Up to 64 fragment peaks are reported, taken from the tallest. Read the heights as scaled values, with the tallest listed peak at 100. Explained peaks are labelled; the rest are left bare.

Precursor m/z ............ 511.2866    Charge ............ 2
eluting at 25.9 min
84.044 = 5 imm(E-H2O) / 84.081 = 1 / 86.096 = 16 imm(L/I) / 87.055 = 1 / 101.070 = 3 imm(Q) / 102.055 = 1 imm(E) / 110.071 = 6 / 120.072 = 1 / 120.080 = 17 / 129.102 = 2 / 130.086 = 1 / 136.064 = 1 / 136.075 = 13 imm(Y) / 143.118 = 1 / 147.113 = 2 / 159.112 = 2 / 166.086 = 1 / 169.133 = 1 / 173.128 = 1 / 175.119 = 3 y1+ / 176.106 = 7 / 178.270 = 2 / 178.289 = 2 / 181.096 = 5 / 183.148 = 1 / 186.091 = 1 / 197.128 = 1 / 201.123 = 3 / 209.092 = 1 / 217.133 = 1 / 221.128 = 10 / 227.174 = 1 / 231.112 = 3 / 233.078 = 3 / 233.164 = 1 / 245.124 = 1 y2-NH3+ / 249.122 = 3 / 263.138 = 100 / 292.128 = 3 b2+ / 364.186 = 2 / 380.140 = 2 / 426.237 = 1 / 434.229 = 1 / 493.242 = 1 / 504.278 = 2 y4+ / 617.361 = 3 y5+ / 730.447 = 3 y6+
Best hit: YQLIEISR, tentative, 60%

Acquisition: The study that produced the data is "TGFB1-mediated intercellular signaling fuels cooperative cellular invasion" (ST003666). Biological source: Homo sapiens. The sample: material: conditioned medium; strain: leader subpopulation. Peptides were generated by digestion with trypsin. The measurements used Thermo Orbitrap Fusion Lumos Tribrid as the mass spectrometer and HCD for fragmentation.